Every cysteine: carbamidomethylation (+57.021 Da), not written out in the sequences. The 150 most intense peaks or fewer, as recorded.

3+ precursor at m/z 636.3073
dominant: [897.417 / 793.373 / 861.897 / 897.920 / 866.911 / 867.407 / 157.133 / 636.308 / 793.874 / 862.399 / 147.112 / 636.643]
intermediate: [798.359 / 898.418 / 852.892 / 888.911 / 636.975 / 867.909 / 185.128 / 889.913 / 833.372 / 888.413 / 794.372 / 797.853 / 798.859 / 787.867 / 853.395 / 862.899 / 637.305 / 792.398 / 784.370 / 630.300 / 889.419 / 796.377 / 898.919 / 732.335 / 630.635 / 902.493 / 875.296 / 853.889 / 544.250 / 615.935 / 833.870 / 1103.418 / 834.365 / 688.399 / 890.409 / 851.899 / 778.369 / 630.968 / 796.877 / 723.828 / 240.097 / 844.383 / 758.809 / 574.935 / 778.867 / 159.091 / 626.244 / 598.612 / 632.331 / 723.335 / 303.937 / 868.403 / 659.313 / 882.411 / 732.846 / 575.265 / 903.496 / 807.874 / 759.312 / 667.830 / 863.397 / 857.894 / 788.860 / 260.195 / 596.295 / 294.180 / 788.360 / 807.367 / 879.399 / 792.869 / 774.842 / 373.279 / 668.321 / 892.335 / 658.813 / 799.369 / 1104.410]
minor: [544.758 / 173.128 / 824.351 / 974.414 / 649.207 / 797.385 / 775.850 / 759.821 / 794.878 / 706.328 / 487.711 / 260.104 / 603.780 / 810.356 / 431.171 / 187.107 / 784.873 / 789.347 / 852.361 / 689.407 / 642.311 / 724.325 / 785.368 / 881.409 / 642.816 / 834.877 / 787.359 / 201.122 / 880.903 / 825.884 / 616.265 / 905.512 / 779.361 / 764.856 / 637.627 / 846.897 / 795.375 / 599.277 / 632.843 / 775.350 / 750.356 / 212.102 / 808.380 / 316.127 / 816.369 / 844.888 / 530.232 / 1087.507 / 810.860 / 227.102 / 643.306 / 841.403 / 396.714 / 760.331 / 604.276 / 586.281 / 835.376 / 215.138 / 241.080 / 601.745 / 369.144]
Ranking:
1. LAMQEFMILPVGASSFK plus a calcium ion in place of two protons (+37.947 Da), site not determined (90%)
Source protein: Beta-enolase (Eno3, P21550)
Protein's organism: Mus musculus
Measured neutral mass: 1905.900 Da
Fragment ions: 147.11 = y1 | 294.18 = y2 | 596.30 = y6 | 396.71 = y8 2+ | 905.51 = y9 | 796.38 = y14 2+ | 861.90 = y15 2+ | 574.94 = y15 3+ | 897.42 = y16 2+ | 598.61 = y16 3+ | 185.13 = b2 | 723.34 = y13-H2O 2+ | 723.83 = y13-NH3 2+ | 787.87 = y14-NH3 2+ | 852.89 = y15-H2O 2+ | 888.41 = y16-H2O 2+ | 157.13 = a2 | 630.30 = precursor-H2O 3+ | 636.31 = precursor 3+ | 575.27 = y15 3+ isotope | 630.64 = precursor-H2O 3+ isotope | 630.97 = precursor-H2O 3+ 2nd isotope | 636.64 = precursor 3+ isotope | 636.98 = precursor 3+ 2nd isotope | 637.31 = precursor 3+ 3rd isotope | 724.33 = y13-NH3 2+ isotope | 796.88 = y14 2+ isotope | 797.39 = y14 2+ 2nd isotope | 853.40 = y15-H2O 2+ isotope | 862.40 = y15 2+ isotope | 862.90 = y15 2+ 2nd isotope | 863.40 = y15 2+ 3rd isotope | 888.91 = y16-H2O 2+ isotope | 889.42 = y16-H2O 2+ 2nd isotope | 889.91 = y16-H2O 2+ 3rd isotope | 897.92 = y16 2+ isotope | 898.42 = y16 2+ 2nd isotope | 898.92 = y16 2+ 3rd isotope

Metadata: Sample: Mus musculus. The digesting enzyme was trypsin. Note that the data were acquired on Q Exactive HF with HCD fragmentation.